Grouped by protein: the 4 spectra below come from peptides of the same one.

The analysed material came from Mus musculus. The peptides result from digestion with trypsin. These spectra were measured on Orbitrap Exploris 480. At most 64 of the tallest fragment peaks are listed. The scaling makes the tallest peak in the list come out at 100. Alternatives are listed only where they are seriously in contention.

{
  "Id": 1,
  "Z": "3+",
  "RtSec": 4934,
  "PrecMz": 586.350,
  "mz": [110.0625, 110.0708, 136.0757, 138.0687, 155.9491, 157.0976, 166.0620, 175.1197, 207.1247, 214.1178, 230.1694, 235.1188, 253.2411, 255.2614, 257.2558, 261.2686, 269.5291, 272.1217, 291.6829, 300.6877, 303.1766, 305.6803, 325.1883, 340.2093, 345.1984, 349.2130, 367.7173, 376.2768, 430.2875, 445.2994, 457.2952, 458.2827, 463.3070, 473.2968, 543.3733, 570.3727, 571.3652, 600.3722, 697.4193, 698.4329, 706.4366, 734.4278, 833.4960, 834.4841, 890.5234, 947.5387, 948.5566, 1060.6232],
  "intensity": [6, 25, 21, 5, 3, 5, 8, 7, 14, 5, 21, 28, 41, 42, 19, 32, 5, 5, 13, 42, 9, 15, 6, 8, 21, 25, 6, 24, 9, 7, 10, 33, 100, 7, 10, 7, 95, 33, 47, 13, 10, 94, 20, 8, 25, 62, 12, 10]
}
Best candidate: [+229.1629]-DLIYVGGLPHSK[+229.1629]
Probability: 99%
Ion assignments:
110.0708 imm H
136.0757 imm Y
157.0976 int. VG
207.1247 int. PH-CO
214.1178 int. VGG
230.1694 intact tag
235.1188 int. PH
291.6829 y(3)-H2O(2+)
300.6877 y(3)(2+)
325.1883 int. GGLP
340.2093 y(4)-H2O(2+)
345.1984 b(1)
349.2130 y(4)(2+)
376.2768 y(1)
430.2875 a(2)
445.2994 y(2)-H2O
458.2827 b(2)
463.3070 y(2)
543.3733 a(3)
571.3652 b(3)
600.3722 y(3)
697.4193 y(4)
706.4366 a(4)
734.4278 b(4)
833.4960 b(5)
890.5234 b(6)
947.5387 b(7)
1060.6232 b(8)

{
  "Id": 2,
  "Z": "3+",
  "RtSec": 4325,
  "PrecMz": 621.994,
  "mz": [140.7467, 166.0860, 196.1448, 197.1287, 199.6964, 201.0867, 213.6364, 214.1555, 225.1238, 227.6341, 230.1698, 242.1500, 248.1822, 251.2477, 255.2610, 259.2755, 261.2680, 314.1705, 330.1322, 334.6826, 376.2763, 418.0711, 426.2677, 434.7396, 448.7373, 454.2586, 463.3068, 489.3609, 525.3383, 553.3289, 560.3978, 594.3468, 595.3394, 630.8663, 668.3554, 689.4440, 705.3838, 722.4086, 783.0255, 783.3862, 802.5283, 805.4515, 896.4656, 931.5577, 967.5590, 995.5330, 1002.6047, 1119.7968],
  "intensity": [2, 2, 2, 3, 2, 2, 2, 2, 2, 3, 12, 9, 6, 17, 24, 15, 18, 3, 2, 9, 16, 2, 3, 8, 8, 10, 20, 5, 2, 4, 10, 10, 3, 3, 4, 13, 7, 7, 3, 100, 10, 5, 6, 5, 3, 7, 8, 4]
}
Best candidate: [+229.1629]-SHVDDLVM[+15.9949]QMSK[+229.1629]
Probability: 99%
Ion assignments:
227.6341 b(2)(2+)
230.1698 intact tag
330.1322 int. VDD
334.6826 b(4)(2+)
376.2763 y(1)
426.2677 a(2)
448.7373 b(6)(2+)
454.2586 b(2)
463.3068 y(2)
525.3383 a(3)
553.3289 b(3)
594.3468 y(3)
668.3554 b(4)
705.3838 y(4)-NH3
722.4086 y(4)
783.3862 b(5)
896.4656 b(6)
995.5330 b(7)

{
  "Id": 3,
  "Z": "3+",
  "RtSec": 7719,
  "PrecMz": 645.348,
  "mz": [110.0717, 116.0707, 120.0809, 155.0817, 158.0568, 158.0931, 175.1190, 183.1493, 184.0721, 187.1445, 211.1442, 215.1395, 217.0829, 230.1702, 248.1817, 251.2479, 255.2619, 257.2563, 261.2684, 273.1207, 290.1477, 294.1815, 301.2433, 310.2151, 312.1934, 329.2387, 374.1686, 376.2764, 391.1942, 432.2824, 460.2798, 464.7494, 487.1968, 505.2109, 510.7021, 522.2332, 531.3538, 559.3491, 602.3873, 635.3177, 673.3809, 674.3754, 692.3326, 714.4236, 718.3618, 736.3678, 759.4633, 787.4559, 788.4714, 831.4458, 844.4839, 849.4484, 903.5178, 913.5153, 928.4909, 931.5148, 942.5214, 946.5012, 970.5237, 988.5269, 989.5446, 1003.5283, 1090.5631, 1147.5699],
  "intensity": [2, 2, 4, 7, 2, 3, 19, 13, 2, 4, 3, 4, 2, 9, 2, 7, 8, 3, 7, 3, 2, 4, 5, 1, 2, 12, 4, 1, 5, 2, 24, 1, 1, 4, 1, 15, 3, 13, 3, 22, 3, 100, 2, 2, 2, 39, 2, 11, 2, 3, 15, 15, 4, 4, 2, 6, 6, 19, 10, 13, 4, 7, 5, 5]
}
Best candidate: [+229.1629]-VMVDLGSGPLTLMTDR
Probability: 99%
Ion assignments:
155.0817 int. GP
158.0931 y(1)-NH3
175.1190 y(1)
183.1493 int. PL-CO
187.1445 int. LT-CO
211.1442 int. PL
215.1395 int. LT
217.0829 int. TD
230.1702 intact tag
273.1207 y(2)-NH3
290.1477 y(2)
294.1815 int. PLT-H2O
301.2433 a(1)
312.1934 int. PLT
329.2387 b(1)
374.1686 y(3)-NH3
391.1942 y(3)
432.2824 a(2)
460.2798 b(2)
464.7494 y(8)-H2O(2+)
505.2109 y(4)-NH3
522.2332 y(4)
531.3538 a(3)
559.3491 b(3)
635.3177 y(5)
674.3754 b(4)
718.3618 y(6)-H2O
736.3678 y(6)
759.4633 a(5)
787.4559 b(5)
831.4458 y(7)-H2O
844.4839 b(6)
849.4484 y(7)
903.5178 a(7)
913.5153 b(7)-H2O
928.4909 y(8)-H2O
931.5148 b(7)
946.5012 y(8)
970.5237 b(8)-H2O
988.5269 b(8)
1003.5283 y(9)
1090.5631 y(10)
1147.5699 y(11)

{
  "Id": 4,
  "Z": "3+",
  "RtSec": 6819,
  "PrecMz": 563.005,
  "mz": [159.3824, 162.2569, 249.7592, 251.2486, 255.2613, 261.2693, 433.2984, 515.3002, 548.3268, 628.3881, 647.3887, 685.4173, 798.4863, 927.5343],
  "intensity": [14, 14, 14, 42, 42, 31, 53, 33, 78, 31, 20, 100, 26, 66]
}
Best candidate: [+229.1629]-VDAIGLEIVDGK[+229.1629]
Probability: 99%
Ion assignments:
433.2984 y(2)
515.3002 b(3)
548.3268 y(3)
628.3881 b(4)
647.3887 y(4)
685.4173 b(5)
798.4863 b(6)
927.5343 b(7)

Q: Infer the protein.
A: Laminin subunit alpha-1 (Lama1, P19137).